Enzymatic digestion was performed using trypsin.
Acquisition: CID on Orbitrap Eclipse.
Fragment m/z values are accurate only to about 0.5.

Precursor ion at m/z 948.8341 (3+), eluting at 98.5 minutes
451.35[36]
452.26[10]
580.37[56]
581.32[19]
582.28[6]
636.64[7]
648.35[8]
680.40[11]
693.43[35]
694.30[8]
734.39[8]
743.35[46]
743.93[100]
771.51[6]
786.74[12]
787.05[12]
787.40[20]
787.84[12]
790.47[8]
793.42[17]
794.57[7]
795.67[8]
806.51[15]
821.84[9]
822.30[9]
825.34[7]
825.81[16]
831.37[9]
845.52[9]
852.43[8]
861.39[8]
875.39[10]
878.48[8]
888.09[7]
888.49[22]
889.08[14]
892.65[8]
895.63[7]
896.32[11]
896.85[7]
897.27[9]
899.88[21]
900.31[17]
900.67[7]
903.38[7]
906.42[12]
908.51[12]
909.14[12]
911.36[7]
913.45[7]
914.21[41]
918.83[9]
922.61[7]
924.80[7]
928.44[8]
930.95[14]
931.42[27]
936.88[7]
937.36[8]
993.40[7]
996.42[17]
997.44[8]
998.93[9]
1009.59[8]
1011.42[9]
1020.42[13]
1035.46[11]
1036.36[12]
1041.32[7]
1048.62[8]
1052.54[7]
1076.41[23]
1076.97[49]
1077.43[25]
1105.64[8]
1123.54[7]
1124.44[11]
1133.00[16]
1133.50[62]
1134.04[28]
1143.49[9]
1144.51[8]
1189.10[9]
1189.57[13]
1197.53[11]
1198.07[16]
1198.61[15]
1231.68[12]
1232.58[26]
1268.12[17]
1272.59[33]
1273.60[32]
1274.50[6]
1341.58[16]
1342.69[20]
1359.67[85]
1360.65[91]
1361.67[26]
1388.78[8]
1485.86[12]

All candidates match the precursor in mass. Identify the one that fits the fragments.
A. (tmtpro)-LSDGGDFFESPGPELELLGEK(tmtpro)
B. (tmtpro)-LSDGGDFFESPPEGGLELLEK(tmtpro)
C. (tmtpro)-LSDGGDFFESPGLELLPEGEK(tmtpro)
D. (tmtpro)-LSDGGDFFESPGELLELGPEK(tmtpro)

B: (tmtpro)-LSDGGDFFESPPEGGLELLEK(tmtpro). Ion types: b and y; matched: 14 for A, 18 for B, 13 for C and 13 for D.

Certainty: very strong, 99%
Ions assigned:
y11(2+) 743.93
b10+i 1360.65
b10 1359.67
b19(2+) 1133.50
y2 580.37
b18(2+) 1076.97
y1 451.35
y3 693.43
b9 1272.59
b9+i 1273.60
y2+i 581.32
b7 996.42
b20(2+) 1198.07
y4 806.51
y12(2+) 787.05
y11 1485.86
b10(2+) 680.40
y1+i 452.26
b8 1143.49
y3+i 694.30
y7 1105.64
b14-H2O(2+) 861.39
b8+i 1144.51
b5 734.39
b7+i 997.44
y10 1388.78
y6 1048.62